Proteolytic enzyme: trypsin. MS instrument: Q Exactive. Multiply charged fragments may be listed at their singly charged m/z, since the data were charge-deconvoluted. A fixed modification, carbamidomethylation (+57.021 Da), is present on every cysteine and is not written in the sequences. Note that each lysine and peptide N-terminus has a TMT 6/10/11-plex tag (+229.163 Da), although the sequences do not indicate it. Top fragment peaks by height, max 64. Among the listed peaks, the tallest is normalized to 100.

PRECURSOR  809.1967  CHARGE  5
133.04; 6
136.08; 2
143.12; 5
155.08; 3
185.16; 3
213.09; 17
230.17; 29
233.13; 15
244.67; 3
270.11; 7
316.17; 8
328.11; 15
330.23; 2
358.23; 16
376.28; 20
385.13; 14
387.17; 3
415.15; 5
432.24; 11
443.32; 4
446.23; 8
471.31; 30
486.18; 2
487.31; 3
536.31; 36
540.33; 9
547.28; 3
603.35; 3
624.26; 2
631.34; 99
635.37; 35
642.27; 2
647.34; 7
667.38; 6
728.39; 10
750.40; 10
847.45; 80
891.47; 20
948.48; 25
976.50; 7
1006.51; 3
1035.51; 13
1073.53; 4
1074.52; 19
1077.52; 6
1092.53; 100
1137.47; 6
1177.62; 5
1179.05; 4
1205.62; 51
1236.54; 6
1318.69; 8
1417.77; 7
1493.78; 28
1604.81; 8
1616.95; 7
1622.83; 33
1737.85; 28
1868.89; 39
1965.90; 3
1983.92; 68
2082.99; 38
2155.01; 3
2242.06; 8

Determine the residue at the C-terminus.
Lysine, K.

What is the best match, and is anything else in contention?
1) QICPYGSGIIVGPDDSAVDMDECKEPDVCK 99%

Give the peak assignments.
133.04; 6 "imm. C(cam)"
136.08; 2 "imm. Y"
143.12; 5 "unassigned"
155.08; 3 "GP internal"
185.16; 3 "unassigned"
213.09; 17 "PD internal"
230.17; 29 "cleaved tag"
233.13; 15 "unassigned"
244.67; 3 "unassigned"
270.11; 7 "GPD internal"
316.17; 8 "unassigned"
328.11; 15 "PDD internal"
330.23; 2 "a1"
358.23; 16 "b1"
376.28; 20 "y1"
385.13; 14 "GPDD internal"
387.17; 3 "unassigned"
415.15; 5 "PDDS internal"
432.24; 11 "unassigned"
443.32; 4 "a2"
446.23; 8 "unassigned"
471.31; 30 "b2"
486.18; 2 "PDDSA internal"
487.31; 3 "KE internal"
536.31; 36 "y2"
540.33; 9 "unassigned"
547.28; 3 "unassigned"
603.35; 3 "a3"
624.26; 2 "unassigned"
631.34; 99 "b3"
635.37; 35 "y3"
642.27; 2 "unassigned"
647.34; 7 "ECK internal"
667.38; 6 "y7(2+)"
728.39; 10 "b4"
750.40; 10 "y4"
847.45; 80 "y5"
891.47; 20 "b5"
948.48; 25 "b6"
976.50; 7 "y6"
1006.51; 3 "unassigned"
1035.51; 13 "b7"
1073.53; 4 "unassigned"
1074.52; 19 "b8-H2O"
1077.52; 6 "y14(2+)"
1092.53; 100 "b8"
1137.47; 6 "unassigned"
1177.62; 5 "a9"
1179.05; 4 "unassigned"
1205.62; 51 "b9"
1236.54; 6 "unassigned"
1318.69; 8 "b10"
1417.77; 7 "b11"
1493.78; 28 "y8"
1604.81; 8 "y9-H2O"
1616.95; 7 "unassigned"
1622.83; 33 "y9"
1737.85; 28 "y10"
1868.89; 39 "y11"
1965.90; 3 "y12-H2O"
1983.92; 68 "y12"
2082.99; 38 "y13"
2155.01; 3 "unassigned"
2242.06; 8 "unassigned"

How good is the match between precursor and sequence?
theoretical_mz=809.1962; error=+0.6 ppm.

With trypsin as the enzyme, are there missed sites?
1 found, after K24.

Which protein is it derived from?
Fibrillin-1 (FBN1, P35555), residues 2109 to 2138.